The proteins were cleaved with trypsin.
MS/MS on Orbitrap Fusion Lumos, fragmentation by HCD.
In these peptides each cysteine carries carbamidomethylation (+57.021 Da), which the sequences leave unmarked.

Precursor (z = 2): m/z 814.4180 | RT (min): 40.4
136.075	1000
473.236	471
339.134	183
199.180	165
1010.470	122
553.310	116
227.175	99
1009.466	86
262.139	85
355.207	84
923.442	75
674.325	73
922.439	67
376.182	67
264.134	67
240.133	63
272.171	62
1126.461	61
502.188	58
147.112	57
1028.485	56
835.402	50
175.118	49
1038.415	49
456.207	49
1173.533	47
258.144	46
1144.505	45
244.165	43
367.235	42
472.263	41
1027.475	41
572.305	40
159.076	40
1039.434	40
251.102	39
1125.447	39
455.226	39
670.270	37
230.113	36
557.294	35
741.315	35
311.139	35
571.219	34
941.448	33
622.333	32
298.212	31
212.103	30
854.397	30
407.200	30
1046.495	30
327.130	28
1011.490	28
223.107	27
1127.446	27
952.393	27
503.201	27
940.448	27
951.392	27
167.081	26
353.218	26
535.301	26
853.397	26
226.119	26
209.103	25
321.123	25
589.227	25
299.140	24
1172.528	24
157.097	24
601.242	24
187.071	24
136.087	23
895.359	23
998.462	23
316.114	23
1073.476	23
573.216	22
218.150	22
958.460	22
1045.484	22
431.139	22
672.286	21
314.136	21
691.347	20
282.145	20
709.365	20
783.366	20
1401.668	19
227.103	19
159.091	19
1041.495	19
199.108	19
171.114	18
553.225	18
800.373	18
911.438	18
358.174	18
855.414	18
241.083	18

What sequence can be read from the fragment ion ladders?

With a charge of 2+, the precursor at m/z 814.4180 amounts to 1626.821 Da as a neutral molecule.

y ions read from the C-terminal end; the starting point is water plus a proton (19.018):
y1 147.112: +128.094 = K
y2 262.139: +115.027 = maybe D
y3 376.182: +114.043 = N
y4 473.236: +97.054 = P
y5 572.305: +99.069 = V
y? 958.460: +386.155 = unidentified residues
y? 1073.476: +115.016 = D
y? 1144.505: +71.029 = A
Whole peptide (MH+) minus the last y ion: 483.32 = unidentified residues

b ions: N-terminus first, starting mass one proton (1.007):
b2 227.175: +226.168 = maybe L/I + L/I
b3 298.212: +71.037 = A

Across the two ladders, b 298.212 to the complement of y 1144.505: 186.12 = a gap that may be S + V (this step gives no order)

Putting the steps together: [gap 226.168]A[gap 186.12]AD[gap 386.155]VPN[gap 115.027]K. This is not a full sequence.

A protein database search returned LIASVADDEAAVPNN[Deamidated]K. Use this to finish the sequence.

Gap 226.168 -> LI (226.168)
Gap 186.12 -> SV (186.100)
Gap 386.155 -> DEAA (386.144)
Gap 115.027 -> N[Deamidated] (115.027)
Calculated mass 1626.810 Da; observed 1626.821 Da.

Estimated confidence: 85%
Identified fragments: 147.112 = y1 +K, 262.139 = y2 +N[Deamidated], 376.182 = y3 +N, 473.236 = y4 +P, 572.305 = y5 +V, 958.460 = y9, 1073.476 = y10 +D, 1144.505 = y11 +A, 1401.668 = y14 +ASV, 227.175 = b2 +LI, 298.212 = b3 +A, 358.174 = y3-H2O, 455.226 = y4-H2O, 456.207 = y4-NH3, 940.448 = y9-H2O, 367.235 = b4-H2O, 199.180 = a2, 240.133 = internal ASV-H2O, 258.144 = internal ASV, 316.114 = internal DEA, 327.130 = internal PNN[Deamidated], 431.139 = internal ADDE